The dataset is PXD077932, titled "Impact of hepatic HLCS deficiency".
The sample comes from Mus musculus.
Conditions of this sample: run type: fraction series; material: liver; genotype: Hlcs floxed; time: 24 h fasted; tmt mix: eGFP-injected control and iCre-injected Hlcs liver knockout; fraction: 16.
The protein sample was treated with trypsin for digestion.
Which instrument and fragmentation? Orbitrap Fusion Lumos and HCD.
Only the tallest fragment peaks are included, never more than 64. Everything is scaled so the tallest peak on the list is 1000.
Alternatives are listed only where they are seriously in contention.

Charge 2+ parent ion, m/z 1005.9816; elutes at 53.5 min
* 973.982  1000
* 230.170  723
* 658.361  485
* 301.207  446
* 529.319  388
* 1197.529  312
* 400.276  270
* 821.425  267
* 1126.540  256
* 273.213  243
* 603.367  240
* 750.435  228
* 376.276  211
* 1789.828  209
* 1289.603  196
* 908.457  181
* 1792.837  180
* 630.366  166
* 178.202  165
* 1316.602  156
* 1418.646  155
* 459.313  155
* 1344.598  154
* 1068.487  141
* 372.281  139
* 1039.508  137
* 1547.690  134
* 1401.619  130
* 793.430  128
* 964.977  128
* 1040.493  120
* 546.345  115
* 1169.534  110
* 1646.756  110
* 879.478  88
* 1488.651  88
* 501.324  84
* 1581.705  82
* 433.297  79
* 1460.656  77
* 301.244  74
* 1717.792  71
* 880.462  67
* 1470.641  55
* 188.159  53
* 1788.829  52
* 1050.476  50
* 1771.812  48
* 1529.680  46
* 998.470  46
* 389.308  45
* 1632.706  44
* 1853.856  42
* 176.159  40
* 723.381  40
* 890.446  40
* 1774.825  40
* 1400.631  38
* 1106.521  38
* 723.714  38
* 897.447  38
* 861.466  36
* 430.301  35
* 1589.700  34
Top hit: (+229.16)-AVEEYSC(+57.02)EFGSM(+15.99)K(+229.16)
Confidence in the match: near certain, 99%
Modifications: a TMT 6/10/11-plex tag on the N-terminus, carbamidomethylation on C7, oxidation on M12 and a TMT 6/10/11-plex tag on K13; Formula: C81[13C]8H137N17[15N]2O29S2; Theoretical neutral mass: 2009.9480 Da; Error: +0.3 ppm; Explained intensity: 82%; Bonds covered: 12 of 12; Organism: Mus musculus; Peptide ends: one end was not made by the enzyme; Order not shown by the fragments: none
Peak identities:
* 973.982  1000 (prec-64^2)
* 230.170  723 (tag ion)
* 658.361  485 (b4)
* 301.207  446 (b1)
* 529.319  388 (b3)
* 1197.529  312 (b8)
* 400.276  270 (b2)
* 821.425  267 (b5)
* 1126.540  256 (y8-64)
* 273.213  243 (a1)
* 603.367  240 (y4-64)
* 750.435  228 (y5-64)
* 376.276  211 (y1)
* 1789.828  209 (?)
* 1289.603  196 (y9-64)
* 908.457  181 (b6)
* 1792.837  180 (?)
* 630.366  166 (a4)
* 178.202  165 (?)
* 1316.602  156 (a9)
* 1418.646  155 (y10-64)
* 459.313  155 (y2-64)
* 1344.598  154 (b9)
* 1068.487  141 (b7)
* 372.281  139 (a2)
* 1039.508  137 (y7-64)
* 1547.690  134 (y11-64)
* 1401.619  130 (b10)
* 793.430  128 (a5)
* 964.977  128 (?)
* 1040.493  120 (a7)
* 546.345  115 (y3-64)
* 1169.534  110 (a8)
* 1646.756  110 (y12-64)
* 879.478  88 (y6-64)
* 1488.651  88 (b11)
* 501.324  84 (a3)
* 1581.705  82 (?)
* 433.297  79 (?)
* 1460.656  77 (a11)
* 301.244  74 (?)
* 1717.792  71 (?)
* 880.462  67 (a6)
* 1470.641  55 (b11-18)
* 188.159  53 (?)
* 1788.829  52 (?)
* 1050.476  50 (b7-18)
* 1771.812  48 (?)
* 1529.680  46 (?)
* 998.470  46 (?)
* 389.308  45 (?)
* 1632.706  44 (?)
* 1853.856  42 (?)
* 176.159  40 (?)
* 723.381  40 (?)
* 890.446  40 (b6-18)
* 1774.825  40 (?)
* 1400.631  38 (?)
* 1106.521  38 (?)
* 723.714  38 (?)
* 897.447  38 (?)
* 861.466  36 (?)
* 430.301  35 (?)
* 1589.700  34 (?)